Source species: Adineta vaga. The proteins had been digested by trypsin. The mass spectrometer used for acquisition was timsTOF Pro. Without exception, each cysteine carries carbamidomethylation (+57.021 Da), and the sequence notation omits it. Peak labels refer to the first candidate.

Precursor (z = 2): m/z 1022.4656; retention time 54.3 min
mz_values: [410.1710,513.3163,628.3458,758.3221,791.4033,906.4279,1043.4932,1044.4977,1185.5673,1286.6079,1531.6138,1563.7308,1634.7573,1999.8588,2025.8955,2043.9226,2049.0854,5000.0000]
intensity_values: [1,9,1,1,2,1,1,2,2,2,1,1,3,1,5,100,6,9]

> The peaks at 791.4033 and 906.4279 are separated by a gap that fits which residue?
The separation is 115.0246, consistent with aspartate (D) at residue mass 115.0269.

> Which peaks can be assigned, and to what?
513.32 is y5, 628.35 is y6, 791.40 is y7, 906.43 is y8, 1043.49 is y9, 1185.57 is y11, 1286.61 is y12, 1563.73 is y14, 1634.76 is y15, 410.17 is b3, 758.32 is b6, 1531.61 is b13, 2043.92 is parent

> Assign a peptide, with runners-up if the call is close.
1. FFDANYTAAHDYDPVAAR: very strong